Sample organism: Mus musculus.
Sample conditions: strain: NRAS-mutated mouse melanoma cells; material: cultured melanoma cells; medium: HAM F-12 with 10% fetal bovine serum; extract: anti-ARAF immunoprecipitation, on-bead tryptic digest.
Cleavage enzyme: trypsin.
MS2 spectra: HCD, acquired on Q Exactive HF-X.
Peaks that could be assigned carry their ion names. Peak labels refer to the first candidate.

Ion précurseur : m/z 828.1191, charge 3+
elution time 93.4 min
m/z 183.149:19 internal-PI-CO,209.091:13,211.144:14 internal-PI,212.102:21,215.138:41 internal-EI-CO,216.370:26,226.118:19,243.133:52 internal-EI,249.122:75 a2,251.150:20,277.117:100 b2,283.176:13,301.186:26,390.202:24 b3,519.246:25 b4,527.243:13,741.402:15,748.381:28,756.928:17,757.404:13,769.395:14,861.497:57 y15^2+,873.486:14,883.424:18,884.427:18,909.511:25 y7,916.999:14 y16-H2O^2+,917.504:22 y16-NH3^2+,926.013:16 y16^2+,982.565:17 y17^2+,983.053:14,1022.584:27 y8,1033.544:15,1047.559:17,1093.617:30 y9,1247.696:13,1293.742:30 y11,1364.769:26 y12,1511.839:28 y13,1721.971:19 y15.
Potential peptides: {"FEIEIEPIFASLALYDVKEKK": "99%"}
Modifications: none
Elemental formula: C118H184N24O34
Theoretical neutral mass: 2481.3407 Da
Matched intensity: 66%
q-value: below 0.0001
From protein: Dedicator of cytokinesis protein 7 (Dock7, Q8R1A4)
Residues: 274-294